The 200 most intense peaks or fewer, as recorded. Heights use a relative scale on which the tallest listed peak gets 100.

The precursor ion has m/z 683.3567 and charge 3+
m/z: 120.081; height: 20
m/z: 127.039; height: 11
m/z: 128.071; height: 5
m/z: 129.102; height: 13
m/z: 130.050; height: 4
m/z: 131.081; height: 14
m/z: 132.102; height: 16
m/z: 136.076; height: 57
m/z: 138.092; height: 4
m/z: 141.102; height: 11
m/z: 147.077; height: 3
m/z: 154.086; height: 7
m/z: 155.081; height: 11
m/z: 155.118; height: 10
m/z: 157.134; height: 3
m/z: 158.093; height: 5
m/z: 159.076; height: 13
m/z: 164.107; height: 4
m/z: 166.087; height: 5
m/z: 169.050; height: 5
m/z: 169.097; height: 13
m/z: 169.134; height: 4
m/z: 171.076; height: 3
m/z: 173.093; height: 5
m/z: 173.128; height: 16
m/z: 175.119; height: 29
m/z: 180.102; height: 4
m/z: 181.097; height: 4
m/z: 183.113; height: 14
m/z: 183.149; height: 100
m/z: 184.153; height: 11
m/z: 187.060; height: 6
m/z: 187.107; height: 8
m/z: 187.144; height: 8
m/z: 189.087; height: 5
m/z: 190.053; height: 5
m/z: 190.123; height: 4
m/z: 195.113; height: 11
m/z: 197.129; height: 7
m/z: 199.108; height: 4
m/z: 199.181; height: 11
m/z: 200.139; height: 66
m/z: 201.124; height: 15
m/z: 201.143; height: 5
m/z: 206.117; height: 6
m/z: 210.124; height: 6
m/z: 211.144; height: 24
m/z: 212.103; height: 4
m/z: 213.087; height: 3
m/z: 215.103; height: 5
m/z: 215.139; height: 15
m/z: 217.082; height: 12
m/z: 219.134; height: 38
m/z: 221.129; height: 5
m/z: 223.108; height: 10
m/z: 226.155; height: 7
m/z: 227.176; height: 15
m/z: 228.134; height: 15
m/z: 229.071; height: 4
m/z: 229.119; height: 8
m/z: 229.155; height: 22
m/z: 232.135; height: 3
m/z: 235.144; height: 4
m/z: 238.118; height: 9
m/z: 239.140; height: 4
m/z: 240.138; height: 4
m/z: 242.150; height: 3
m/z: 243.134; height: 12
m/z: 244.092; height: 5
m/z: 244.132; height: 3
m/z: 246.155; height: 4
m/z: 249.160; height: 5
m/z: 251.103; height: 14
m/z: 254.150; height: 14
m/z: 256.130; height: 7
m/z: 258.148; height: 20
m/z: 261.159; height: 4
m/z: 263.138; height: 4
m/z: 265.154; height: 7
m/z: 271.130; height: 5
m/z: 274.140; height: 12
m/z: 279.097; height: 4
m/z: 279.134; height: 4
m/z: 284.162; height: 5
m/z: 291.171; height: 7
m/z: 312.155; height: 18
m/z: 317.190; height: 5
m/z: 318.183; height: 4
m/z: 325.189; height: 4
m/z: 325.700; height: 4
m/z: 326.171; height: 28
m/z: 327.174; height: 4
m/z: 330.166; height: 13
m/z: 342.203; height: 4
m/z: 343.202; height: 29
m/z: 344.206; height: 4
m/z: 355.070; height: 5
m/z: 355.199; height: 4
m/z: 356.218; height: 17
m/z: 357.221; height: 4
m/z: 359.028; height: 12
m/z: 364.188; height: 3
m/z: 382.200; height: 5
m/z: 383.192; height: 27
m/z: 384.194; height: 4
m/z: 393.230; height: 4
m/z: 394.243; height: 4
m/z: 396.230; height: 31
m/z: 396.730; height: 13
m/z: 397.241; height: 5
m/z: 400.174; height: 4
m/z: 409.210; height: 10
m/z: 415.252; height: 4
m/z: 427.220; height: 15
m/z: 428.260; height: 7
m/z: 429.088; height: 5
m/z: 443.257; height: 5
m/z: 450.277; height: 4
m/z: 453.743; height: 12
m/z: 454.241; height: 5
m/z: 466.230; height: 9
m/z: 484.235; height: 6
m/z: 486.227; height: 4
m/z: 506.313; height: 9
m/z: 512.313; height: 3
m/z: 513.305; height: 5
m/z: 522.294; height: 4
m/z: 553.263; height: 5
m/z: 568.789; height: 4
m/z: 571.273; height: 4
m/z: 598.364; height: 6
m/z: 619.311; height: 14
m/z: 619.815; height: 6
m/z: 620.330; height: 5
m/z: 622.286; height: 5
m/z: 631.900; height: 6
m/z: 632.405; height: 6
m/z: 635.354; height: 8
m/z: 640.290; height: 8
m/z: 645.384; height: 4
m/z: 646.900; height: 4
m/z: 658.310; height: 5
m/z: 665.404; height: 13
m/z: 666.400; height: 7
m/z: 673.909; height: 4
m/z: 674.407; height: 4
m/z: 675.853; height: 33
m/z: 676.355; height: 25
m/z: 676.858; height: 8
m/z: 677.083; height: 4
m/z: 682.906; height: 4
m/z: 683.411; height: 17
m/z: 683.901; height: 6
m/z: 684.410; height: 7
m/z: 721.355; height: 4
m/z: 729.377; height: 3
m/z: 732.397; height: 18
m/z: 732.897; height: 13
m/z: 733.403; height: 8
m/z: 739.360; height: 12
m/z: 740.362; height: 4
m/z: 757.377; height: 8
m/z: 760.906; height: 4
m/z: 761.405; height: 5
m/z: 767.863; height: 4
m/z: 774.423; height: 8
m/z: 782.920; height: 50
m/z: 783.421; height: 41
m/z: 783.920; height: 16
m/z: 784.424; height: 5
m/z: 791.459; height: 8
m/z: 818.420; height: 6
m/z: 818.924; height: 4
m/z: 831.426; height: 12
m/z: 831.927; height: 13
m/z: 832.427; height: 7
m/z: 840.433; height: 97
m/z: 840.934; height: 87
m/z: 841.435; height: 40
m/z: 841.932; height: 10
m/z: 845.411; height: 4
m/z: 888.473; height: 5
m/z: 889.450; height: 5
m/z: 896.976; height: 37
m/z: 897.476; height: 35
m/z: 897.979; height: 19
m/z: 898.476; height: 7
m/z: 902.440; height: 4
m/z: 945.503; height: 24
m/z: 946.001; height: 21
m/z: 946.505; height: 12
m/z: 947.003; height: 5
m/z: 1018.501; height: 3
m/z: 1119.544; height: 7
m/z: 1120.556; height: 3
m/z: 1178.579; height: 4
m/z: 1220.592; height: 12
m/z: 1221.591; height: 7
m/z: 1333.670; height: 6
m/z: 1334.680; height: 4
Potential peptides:
  GTPIDTIITTEDRELFAR (0.99)
Chemical formula: C89H146N24O31; Precursor error: -5.0 ppm; Explained intensity: 46%; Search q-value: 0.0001; Observed mass: 2047.048 Da; Termini: one end was not made by the enzyme
Fragment annotation:
ion	m/z
imm. F	120.081
a2	131.081
y1-17	158.093
b2	159.076
y1	175.119
a3	228.134
b3-18	238.118
y2	246.155
b3	256.130
internal IDT-18	312.155
y5^2	318.183
internal PID	326.171
internal PID iso1	327.174
internal IDT	330.166
y6^2	396.230
y6^2 iso1	396.730
internal TPID	427.220
y7^2	453.743
y7^2 iso1	454.241
b5-18	466.230
y4	506.313
y9^2	568.789
y10^2	619.311
y10^2 iso1	619.815
y5	635.354
y11^2	675.853
y11^2 iso1	676.355
y11^2 iso2	676.858
y12^2	732.397
y12^2 iso1	732.897
y12^2 iso2	733.403
y6-17	774.423
y13^2	782.920
y13^2 iso1	783.421
y13^2 iso2	783.920
y13^2 iso3	784.424
y6	791.459
y14-18^2	831.426
y14-17^2	831.927
y14-17^2 iso1	832.427
y14^2	840.433
y14^2 iso1	840.934
y14^2 iso2	841.435
y14^2 iso3	841.932
y7-18	888.473
y7-17	889.450
y15^2	896.976
y15^2 iso1	897.476
y15^2 iso2	897.979
y15^2 iso3	898.476
y16^2	945.503
y16^2 iso1	946.001
y16^2 iso2	946.505
y16^2 iso3	947.003
y8-17	1018.501
y9-17	1119.544
y9-17 iso1	1120.556
y10-17	1220.592
y10-17 iso1	1221.591
y11-17	1333.670
y11-17 iso1	1334.680

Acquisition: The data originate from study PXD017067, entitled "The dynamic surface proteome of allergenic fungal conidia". Sample details: organism: Alternaria alternata; material: resting conidia. The digest was prepared with trypsin. Instrument | Q Exactive.